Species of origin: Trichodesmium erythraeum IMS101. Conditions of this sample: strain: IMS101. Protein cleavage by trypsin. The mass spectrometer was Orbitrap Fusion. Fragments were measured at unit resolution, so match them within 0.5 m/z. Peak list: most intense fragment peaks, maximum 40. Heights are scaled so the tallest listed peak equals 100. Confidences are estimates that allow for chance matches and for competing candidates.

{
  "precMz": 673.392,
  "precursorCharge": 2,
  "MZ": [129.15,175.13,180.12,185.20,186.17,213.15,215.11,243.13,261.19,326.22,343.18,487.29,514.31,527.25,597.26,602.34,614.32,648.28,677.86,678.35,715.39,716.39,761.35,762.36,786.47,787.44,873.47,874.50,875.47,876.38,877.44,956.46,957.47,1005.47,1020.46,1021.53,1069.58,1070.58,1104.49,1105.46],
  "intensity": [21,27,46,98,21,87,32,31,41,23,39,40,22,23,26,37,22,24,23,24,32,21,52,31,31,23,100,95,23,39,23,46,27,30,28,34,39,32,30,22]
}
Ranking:
1. VIIM(+15.99)SAIDNLIK [99%]
Formula: C60H108N14O18S; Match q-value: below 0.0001; Protein's organism: Trichodesmium erythraeum; Order taken from the database: V1-I2, N9-K12
Peaks accounted for: 129.15 -> y1-H2O | 185.20 -> a2 | 213.15 -> b2 | 326.22 -> b3 | 487.29 -> y4 | 602.34 -> y5 | 715.39 -> y6 | 786.47 -> y7 | 873.47 -> y8 | 956.46 -> b9-NH3 | 957.47 -> b9-NH3 M+1 | 1020.46 -> y9 | 1069.58 -> b10-NH3 | 1070.58 -> b10-NH3 M+1